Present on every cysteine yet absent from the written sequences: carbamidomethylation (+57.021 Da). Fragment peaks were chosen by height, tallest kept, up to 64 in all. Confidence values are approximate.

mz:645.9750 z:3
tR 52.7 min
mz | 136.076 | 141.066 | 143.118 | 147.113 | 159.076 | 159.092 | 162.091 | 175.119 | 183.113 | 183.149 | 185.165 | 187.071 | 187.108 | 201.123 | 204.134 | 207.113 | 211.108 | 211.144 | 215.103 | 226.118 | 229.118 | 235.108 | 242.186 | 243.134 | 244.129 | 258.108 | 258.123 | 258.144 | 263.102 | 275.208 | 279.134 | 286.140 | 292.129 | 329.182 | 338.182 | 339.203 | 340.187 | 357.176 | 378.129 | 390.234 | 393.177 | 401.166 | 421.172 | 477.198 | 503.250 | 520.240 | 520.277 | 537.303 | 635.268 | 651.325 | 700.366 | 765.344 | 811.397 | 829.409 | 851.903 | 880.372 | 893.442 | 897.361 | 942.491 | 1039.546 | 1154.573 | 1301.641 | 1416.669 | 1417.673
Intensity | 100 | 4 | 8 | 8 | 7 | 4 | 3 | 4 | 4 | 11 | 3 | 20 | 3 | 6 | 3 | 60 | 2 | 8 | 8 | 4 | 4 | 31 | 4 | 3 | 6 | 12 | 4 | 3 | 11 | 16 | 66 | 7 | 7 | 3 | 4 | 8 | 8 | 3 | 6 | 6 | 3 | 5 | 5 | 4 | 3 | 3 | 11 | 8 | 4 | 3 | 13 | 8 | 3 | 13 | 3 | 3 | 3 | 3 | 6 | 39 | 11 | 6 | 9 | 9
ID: YAGEVDFDPLQ(+0.98)YFDKK
How sure: secure
Modified residues: deamidation on Q11
Chemical formula: C91H126N18O29
Theoretical neutral mass: 1934.8938 Da
Protein's organism: Coprothermobacter proteolyticus
Precursor neutral mass: 1934.903 Da
Order not fixed by the main ion series: Y1-A2
Explained peaks: 136.076: Y immonium, 147.113: y1, 159.076: int GE-CO, 183.149: int PL-CO, 187.071: int GE, 187.108: y3-NH3 2+, 201.123: int EV-CO, 207.113: a2, 211.108: int EV-H2O, 211.144: int PL, 215.103: int VD, 229.118: int EV, 235.108: b2, 243.134: int LQ(+0.98), 244.129: int DK, 258.108: int AGE, 263.102: int DF, 275.208: y2, 286.140: int GEV, 292.129: b3, 340.187: int PLQ(+0.98), 357.176: int AGEV, 378.129: int DFD, 390.234: y3, 393.177: a4, 401.166: int GEVD, 421.172: b4, 477.198: int VDFD, 503.250: int PLQ(+0.98)Y, 520.240: b5, 520.277: y8 2+, 537.303: y4, 635.268: b6, 651.325: y10 2+, 700.366: y5, 765.344: int PLQ(+0.98)YFD, 811.397: y6-H2O, 829.409: y6, 897.361: b8, 942.491: y7, 1039.546: y8, 1154.573: y9, 1301.641: y10, 1416.669: y11, 1417.673: y11 isotope

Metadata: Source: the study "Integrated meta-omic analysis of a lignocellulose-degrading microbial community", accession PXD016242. Sample conditions: organism: SEM1b microbial consortium (Ruminiclostridium thermocellum, Coprothermobacter proteolyticus, Methanothermobacter thermautotrophicus and others); material: cells from culture; medium: spruce cellulose medium; time: 23 h. Protease: trypsin. The mass spectrometer used was Q Exactive, with HCD as the fragmentation method.